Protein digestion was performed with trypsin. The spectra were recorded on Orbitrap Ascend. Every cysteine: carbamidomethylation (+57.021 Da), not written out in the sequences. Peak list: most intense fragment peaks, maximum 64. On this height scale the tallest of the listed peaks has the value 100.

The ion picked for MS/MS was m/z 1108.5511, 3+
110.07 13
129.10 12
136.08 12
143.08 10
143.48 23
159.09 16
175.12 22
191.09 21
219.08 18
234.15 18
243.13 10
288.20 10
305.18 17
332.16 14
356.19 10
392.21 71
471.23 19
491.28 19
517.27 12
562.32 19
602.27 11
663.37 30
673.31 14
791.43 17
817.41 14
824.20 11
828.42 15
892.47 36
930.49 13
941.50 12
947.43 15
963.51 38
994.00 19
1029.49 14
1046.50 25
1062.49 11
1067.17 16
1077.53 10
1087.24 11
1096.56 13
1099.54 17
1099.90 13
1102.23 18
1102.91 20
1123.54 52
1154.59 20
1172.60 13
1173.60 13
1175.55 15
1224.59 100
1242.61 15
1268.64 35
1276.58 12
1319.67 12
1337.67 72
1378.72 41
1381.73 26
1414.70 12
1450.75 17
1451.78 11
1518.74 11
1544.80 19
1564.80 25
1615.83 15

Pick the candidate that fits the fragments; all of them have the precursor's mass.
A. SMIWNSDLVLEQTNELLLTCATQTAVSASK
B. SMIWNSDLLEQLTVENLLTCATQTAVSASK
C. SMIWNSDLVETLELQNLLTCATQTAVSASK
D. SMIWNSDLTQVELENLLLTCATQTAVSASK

Chosen: C (SMIWNSDLVETLELQNLLTCATQTAVSASK). Matched b and y ion counts: 17 for A, 17 for B, 19 for C and 16 for D.

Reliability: 99%
Interpreted peaks:
129.10 → y1-H2O
159.09 → imm(W)
191.09 → a2
219.08 → b2
234.15 → y2
243.13 → int. LE
305.18 → y3
332.16 → b3
356.19 → int. LQN
392.21 → y4
491.28 → y5
562.32 → y6
663.37 → y7
791.43 → y8
892.47 → y9
947.43 → b8
963.51 → y10
1046.50 → b9
1123.54 → y11
1224.59 → y12
1276.58 → b11
1319.67 → y13-H2O
1337.67 → y13
1450.75 → y14
1564.80 → y15